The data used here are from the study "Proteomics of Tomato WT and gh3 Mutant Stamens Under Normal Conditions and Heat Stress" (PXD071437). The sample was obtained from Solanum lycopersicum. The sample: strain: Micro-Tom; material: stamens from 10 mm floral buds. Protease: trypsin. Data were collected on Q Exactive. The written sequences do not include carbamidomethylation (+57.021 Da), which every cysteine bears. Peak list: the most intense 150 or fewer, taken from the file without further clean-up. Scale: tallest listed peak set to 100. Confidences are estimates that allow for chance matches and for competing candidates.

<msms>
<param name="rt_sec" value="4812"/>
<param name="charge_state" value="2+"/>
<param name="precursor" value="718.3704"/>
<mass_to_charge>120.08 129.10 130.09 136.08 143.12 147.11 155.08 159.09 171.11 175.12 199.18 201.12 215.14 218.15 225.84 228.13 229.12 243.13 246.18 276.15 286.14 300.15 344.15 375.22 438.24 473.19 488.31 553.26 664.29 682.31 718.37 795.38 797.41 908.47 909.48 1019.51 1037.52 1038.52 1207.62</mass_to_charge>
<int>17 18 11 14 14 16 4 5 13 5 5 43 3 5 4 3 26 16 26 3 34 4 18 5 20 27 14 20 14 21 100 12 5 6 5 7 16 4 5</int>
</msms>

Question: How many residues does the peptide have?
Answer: It has 13 residues.

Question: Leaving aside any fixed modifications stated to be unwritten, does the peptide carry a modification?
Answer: Yes, it has deamidation on N9.

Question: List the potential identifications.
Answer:
1. DLGLELIEN(deam)GYAK: confident, 99%

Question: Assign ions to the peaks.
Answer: y1-H2O = 129.10, y1-NH3 = 130.09, imm Y = 136.08, internal LG-CO = 143.12, y1 = 147.11, internal LG = 171.11, a2 = 201.12, internal LE-CO = 215.14, y2 = 218.15, b2 = 229.12, internal LE = 243.13, b3 = 286.14, internal GLE = 300.15, y4 = 438.24, y5 = 553.26, y6-H2O = 664.29, y6 = 682.31, precursor²⁺ = 718.37, y7 = 795.38, y8 = 908.47, y9-H2O = 1019.51, y9 = 1037.52, y9 iso1 = 1038.52, y11 = 1207.62

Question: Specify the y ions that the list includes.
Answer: y1, y2, y4, y5, y6, y7, y8, y9 and y11.

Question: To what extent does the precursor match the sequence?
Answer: Referenced to the computed m/z of 718.3694, the error is +1.4 ppm.

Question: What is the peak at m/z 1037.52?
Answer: m/z 1037.52, ion y9, the last 9 residues (ELIENGYAK), charge 1+.

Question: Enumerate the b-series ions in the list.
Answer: b2 and b3.